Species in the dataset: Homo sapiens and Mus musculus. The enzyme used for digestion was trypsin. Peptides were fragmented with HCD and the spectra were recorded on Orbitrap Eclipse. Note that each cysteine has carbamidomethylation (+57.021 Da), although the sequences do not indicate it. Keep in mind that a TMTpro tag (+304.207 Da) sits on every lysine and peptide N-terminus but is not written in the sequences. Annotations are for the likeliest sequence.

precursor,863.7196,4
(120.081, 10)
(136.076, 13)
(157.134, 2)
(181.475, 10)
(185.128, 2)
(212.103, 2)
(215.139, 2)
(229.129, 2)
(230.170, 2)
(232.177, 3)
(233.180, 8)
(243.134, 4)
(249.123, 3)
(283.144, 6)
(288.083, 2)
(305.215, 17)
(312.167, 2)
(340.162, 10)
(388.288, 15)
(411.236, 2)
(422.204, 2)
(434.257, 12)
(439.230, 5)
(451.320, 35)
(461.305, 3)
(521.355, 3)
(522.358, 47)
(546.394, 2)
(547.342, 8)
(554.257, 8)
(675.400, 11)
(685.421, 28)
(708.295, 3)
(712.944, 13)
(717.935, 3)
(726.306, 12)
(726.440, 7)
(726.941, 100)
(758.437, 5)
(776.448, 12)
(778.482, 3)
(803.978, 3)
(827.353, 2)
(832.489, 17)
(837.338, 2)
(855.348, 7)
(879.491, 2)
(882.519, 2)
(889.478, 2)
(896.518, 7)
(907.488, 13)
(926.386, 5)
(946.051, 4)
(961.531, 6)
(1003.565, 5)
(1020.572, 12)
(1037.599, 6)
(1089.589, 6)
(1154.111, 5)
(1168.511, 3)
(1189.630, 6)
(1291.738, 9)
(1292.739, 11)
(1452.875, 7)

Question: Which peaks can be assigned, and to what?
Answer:
ion	m/z
b7^2+	726.941
y2	522.358
y1	451.320
y3	685.421
y4	832.489
intact tag	305.215
immonium Y	136.076
b5	907.488
b6	1020.572
b4	776.448
b1	434.257
b3	675.400
int(PGGQ)	340.162
immonium F	120.081
b2	547.342
int(PGGQVD)	554.257
b7	1452.875
b11^2+	896.518
b17^2+	1189.630
b15^2+	1089.589
y5	961.531
int(PGGQV)	439.230
b4-H2O	758.437
b13^2+	1003.565
b16^2+	1154.111
int(LE)	243.134
b12^2+	946.051
b9^2+	803.978
int(TMLK)	778.482
b7-H2O^2+	717.935
int(DGD)	288.083
int(AL)	185.128
int(LE-CO)	215.139
int(LK)	546.394
a5	879.491
b5-H2O	889.478
int(AL-CO)	157.134
int(PGG)	212.103

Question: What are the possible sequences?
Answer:
* ELQTMLKPGGQVDGDEALEFYAK (99%)

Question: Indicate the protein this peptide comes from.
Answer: Inositol 1,4,5-trisphosphate-gated calcium channel ITPR1 (Itpr1, P11881, Mus musculus), residues 2168 to 2190.

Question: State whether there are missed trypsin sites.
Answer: None.